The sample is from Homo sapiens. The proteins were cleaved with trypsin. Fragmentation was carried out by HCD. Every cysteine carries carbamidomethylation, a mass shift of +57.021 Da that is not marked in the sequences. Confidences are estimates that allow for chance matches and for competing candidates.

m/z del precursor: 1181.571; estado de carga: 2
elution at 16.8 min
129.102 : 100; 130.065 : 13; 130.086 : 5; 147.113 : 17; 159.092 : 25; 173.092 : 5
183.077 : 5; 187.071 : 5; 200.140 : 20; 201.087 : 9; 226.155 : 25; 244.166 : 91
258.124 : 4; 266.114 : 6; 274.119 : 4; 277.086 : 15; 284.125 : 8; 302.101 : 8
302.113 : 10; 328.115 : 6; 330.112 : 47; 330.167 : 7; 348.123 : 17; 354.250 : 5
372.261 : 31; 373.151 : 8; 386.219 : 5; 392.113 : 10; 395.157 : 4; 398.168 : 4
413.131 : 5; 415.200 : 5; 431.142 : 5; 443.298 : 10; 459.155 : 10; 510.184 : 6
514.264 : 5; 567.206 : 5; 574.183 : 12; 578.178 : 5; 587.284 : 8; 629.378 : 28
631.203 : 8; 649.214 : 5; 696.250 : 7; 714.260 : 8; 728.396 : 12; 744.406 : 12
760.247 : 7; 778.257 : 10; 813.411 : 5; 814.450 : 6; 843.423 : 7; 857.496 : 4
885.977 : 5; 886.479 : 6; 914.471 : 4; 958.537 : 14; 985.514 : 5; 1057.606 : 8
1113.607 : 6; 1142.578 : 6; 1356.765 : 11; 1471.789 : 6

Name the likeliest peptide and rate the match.
EAM[Oxidation]EDGEIDGNKVTLDWAKPK (0.99)

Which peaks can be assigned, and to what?
129.102 (y1-H2O), 244.166 (y2), 330.112 (b3-H2O), 372.261 (y3), 629.378 (y5), 159.092 (W immonium), 226.155 (y2-H2O), 200.140 (int AK), 147.113 (y1), 348.123 (b3), 277.086 (int M[Oxidation]E), 958.537 (y8), 574.183 (b5-H2O), 744.406 (y6), 1356.765 (y12), 392.113 (int M[Oxidation]ED), 443.298 (y4), 459.155 (b4-H2O), 778.257 (b7), 302.113 (int DW), 201.087 (b2), 302.101 (int EDG), 1057.606 (y9), 631.203 (b6-H2O), 373.151 (int DWA), 284.125 (b3-CH4SO), 714.260 (b7-CH4SO), 760.247 (b7-H2O), 330.167 (int TLD), 1471.789 (y13), 886.479 (y16²⁺ iso1), 130.086 (y1-NH3), 386.219 (int WAK), 173.092 (a2), 415.200 (int LDW), 885.977 (y16²⁺), 354.250 (y3-H2O), 183.077 (b2-H2O), 187.071 (int GE), 649.214 (b6), 431.142 (int EDGE), 258.124 (int WA), 274.119 (int DW-CO), 857.496 (y7)

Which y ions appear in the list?
y1, y2, y3, y4, y5, y6, y7, y8, y9, y12, y13 and y16.

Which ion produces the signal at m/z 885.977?
What appears at m/z 885.977 is y16²⁺, namely the last 16 residues (GEIDGNKVTLDWAKPK), charge 2+.

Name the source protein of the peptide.
Nucleolin (NCL, P19338), residues 628 to 648.